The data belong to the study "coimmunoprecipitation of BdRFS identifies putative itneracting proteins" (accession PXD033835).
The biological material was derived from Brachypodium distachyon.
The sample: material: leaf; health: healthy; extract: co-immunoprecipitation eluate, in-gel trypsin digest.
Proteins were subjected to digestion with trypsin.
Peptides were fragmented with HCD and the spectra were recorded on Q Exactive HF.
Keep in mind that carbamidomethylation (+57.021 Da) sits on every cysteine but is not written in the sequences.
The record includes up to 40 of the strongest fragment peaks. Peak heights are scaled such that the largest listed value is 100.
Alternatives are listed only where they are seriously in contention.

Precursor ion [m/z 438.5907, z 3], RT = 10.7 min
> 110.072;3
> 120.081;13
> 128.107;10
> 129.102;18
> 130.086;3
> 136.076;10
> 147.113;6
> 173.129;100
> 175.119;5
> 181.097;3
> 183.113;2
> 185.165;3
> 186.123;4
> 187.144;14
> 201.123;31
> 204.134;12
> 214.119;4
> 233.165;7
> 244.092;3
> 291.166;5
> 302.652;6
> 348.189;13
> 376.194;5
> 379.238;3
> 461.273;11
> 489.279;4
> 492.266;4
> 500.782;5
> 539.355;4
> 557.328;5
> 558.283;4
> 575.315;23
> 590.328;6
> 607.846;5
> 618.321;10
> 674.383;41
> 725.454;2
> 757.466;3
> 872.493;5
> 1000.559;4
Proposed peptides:
- VTIQDGRQLVGK (prob. 0.99)
PTMs: none
Mass error: +3.0 ppm
Protein: Small nuclear ribonucleoprotein-associated protein (LOC106865937, A0A0Q3S6F6)
Protein positions: 19-30
Species: Brachypodium distachyon
Fragment ions:
| m/z | ion |
|---|---|
| 147.113 | y1 |
| 204.134 | y2 |
| 757.466 | y7 |
| 379.238 | y7++ |
| 872.493 | y8 |
| 1000.559 | y9 |
| 500.782 | y9++ |
| 557.328 | y10++ |
| 607.846 | y11++ |
| 201.123 | b2 |
| 129.102 | y1-H2O |
| 130.086 | y1-NH3 |
| 186.123 | y2-H2O |
| 492.266 | y9-NH3++ |
| 183.113 | b2-H2O |
| 575.315 | b11-H2O++ |
| 173.129 | a2 |
| 244.092 | internal QD |